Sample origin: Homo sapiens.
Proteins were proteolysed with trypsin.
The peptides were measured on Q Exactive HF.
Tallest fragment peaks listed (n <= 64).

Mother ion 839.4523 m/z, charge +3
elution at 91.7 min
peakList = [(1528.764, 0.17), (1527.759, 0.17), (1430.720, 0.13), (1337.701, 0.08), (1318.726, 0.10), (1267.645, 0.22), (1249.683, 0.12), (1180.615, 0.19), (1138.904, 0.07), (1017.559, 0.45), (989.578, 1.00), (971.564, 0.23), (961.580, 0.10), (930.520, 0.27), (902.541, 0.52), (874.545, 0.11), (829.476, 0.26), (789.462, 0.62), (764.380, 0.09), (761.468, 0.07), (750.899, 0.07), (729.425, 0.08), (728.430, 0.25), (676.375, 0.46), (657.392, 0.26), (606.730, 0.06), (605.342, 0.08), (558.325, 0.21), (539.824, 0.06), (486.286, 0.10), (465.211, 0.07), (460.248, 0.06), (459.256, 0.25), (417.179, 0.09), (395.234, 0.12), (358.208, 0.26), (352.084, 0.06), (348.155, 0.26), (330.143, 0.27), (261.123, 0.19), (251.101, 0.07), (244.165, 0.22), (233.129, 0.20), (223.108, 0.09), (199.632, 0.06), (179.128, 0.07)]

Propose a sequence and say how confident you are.
RYTIAALLSPYSYSTTAVVTNPK - high, 99%

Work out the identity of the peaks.
y(2)	244.165
y(3)	358.208
y(4)	459.256
y(5)	558.325
y(6)	657.392
y(7)	728.430
y(8)	829.476
y(9)	930.520
y(10)	1017.559
y(11)	1180.615
y(12)	1267.645
y(13)	1430.720
y(14)	1527.759
y(14)++	764.380
b(5)	605.342
b(6)	676.375
b(7)	789.462
b(7)++	395.234
b(8)	902.541
b(9)	989.578
b(11)	1249.683
b(9)-H2O	971.564
b(9)-H2O++	486.286
b(12)-H2O	1318.726
a(7)	761.468
a(8)	874.545
a(9)	961.580
int. YS-CO	223.108
int. PY-CO	233.129
int. YS	251.101
int. PY	261.123
int. SPY-H2O	330.143
int. SPY	348.155
y(14) iso1	1528.764

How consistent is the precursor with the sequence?
Expected m/z 839.4514; deviation +1.1 ppm.